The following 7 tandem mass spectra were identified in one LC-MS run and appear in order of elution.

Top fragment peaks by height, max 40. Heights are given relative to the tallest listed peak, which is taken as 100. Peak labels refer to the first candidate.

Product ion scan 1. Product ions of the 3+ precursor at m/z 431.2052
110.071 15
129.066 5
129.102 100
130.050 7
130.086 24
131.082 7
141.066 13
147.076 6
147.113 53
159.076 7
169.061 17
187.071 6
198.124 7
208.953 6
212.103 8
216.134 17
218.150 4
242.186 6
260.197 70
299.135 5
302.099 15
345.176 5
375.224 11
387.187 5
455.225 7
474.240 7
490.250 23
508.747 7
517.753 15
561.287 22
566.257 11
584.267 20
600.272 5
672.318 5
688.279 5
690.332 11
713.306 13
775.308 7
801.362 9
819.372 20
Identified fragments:
ion	m/z
y1 +K	147.113
y2 +I	260.197
y3 +D	375.224
y4 +D	490.250
y5 +A	561.287
y6 +E	690.332
y7 +E	819.372
y8++ +K	474.240
y9++ +S	517.753
b2 +EG	187.071
y1-H2O	129.102
y1-NH3	130.086
y2-H2O	242.186
y6-H2O	672.318
y7-H2O	801.362
y9-H2O++	508.747
b2-H2O	169.061
b5-H2O	455.225
b6-H2O	584.267
b7-H2O	713.306
a2	159.076
internal GA	129.066
internal SK-H2O	198.124
internal SK	216.134
internal ADD	302.099
internal SKE	345.176
internal KEE	387.187
Proposed sequence: EGASKEEADDIK
ID confidence: 99%

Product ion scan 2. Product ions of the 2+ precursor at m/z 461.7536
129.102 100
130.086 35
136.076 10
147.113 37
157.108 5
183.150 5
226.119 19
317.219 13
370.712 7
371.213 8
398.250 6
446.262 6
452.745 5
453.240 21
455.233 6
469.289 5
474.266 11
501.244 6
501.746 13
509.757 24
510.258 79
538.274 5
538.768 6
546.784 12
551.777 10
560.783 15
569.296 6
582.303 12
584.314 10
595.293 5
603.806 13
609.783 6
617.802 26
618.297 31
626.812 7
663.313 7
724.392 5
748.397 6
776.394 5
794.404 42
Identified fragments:
ion	m/z
y1 +K	147.113
y3 +GL	317.219
y4 +E	446.262
y7 +GQY	794.404
b6	663.313
b7 +L	776.394
y1-H2O	129.102
y1-NH3	130.086
a7	748.397
prec-H2O++	452.745
prec-NH3++	453.240
immonium Y	136.076
Proposed sequence: KGQYEGLK
ID confidence: 99%

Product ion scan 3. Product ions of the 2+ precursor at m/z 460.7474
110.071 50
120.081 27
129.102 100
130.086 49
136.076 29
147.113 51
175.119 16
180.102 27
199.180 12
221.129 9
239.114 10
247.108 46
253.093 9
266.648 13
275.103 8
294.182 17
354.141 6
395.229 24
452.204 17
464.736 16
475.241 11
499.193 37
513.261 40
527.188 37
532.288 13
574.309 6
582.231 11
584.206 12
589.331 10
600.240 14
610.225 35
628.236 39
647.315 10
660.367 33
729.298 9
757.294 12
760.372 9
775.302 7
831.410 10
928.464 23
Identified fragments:
ion	m/z
y1 +R	175.119
y5	589.331
y6 +A	660.367
Proposed sequence: LM[+15.9949]AALTER
ID confidence: 90%
Further peaks fit a co-eluting peptide: IIKPPAGEVYHR (3+), giving y3 475.241, y4 574.309, y6 760.372, y7 831.410, y8 928.464

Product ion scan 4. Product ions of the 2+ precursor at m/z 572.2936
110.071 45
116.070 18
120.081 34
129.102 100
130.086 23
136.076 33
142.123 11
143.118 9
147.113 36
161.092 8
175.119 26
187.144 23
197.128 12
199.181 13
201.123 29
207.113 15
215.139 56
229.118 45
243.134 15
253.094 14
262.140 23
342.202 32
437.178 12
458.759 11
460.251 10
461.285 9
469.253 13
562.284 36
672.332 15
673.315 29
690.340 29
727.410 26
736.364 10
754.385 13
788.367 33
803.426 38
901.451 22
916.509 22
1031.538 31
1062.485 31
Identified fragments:
ion	m/z
y1 +K	147.113
y4 +HGQ	469.253
y7 +GFD	788.367
y8 +I	901.451
b2 +EI	243.134
y1-H2O	129.102
y1-NH3	130.086
a2	215.139
immonium H	110.071
immonium F	120.081
Proposed sequence: EIIGFDHGQK
ID confidence: 90%
Further peaks fit a co-eluting peptide: IDLLQGKDDK (2+), giving b2 229.118, y2 262.140, b3 342.202, y5 562.284, y6 690.340, y7 803.426, y8 916.509, y9 1031.538

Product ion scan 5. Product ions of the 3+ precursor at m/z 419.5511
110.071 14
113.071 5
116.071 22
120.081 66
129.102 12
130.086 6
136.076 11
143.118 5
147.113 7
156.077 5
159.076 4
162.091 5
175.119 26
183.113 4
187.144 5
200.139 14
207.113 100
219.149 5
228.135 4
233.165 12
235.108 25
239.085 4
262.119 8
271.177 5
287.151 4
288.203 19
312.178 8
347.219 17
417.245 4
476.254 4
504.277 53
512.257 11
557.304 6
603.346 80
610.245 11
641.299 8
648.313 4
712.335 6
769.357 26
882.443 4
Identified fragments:
ion	m/z
y1 +R	175.119
y2 +H	312.178
y4 +AE	512.257
y5 +E	641.299
y6 +A	712.335
y7 +G	769.357
y8 +L	882.443
a2	233.165
immonium H	110.071
immonium F	120.081
Proposed sequence: LFNLGAEAEHR
ID confidence: 99%

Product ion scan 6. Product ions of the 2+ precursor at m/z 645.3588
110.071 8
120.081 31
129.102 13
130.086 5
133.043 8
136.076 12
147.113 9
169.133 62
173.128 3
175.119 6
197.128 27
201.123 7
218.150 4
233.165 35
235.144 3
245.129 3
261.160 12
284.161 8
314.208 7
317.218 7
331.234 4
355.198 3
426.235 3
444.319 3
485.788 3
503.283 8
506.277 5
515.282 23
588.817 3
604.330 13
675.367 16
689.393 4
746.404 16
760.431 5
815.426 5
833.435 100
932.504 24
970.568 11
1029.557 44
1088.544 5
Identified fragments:
ion	m/z
y1 +K	147.113
y3 +GL	317.218
y5 +GE	503.283
y6 +T	604.330
y7 +A	675.367
y8 +A	746.404
y9 +S	833.435
y10 +V	932.504
y11 +P	1029.557
y11++	515.282
y12++ +F	588.817
b2 +IF	261.160
y1-H2O	129.102
y1-NH3	130.086
y9-H2O	815.426
y11-H2O++	506.277
a2	233.165
internal PV-CO	169.133
internal PV	197.128
internal FP	245.129
internal PVS	284.161
internal PVSA	355.198
internal PVSAA	426.235
immonium F	120.081
Proposed sequence: IFPVSAATGEGLK
ID confidence: 99%

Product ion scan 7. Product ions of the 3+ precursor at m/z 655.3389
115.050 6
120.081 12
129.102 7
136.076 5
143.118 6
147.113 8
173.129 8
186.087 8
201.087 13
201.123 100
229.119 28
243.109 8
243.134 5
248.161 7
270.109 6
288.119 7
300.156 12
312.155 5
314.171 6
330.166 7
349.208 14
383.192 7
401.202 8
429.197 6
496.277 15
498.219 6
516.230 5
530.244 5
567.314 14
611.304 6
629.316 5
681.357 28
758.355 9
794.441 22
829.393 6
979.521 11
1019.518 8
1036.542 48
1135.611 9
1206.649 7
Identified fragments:
ion	m/z
y1 +K	147.113
y2 +T	248.161
y3 +T	349.208
y4 +F	496.277
y5 +A	567.314
y6 +N	681.357
y7 +L	794.441
y9 +GQ	979.521
y10 +G	1036.542
y11 +V	1135.611
y12 +A	1206.649
b2 +DI	229.119
b3 +A	300.156
b4 +E	429.197
b5 +S	516.230
b6 +L	629.316
b7 +E	758.355
b8 +A	829.393
y1-H2O	129.102
y10-NH3	1019.518
b5-H2O	498.219
b6-H2O	611.304
a2	201.123
a4	401.202
internal GG	115.050
internal GQ	186.087
internal AE	201.087
internal GGQ	243.109
internal LE	243.134
internal AES-H2O	270.109
internal AES	288.119
internal ESL-H2O	312.155
internal IAE	314.171
internal ESL	330.166
immonium F	120.081
Proposed sequence: DIAESLEAVGGQLNAFTTK
ID confidence: 99%

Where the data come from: The protein sample was treated with trypsin for digestion. These are HCD spectra acquired on Orbitrap Exploris 480.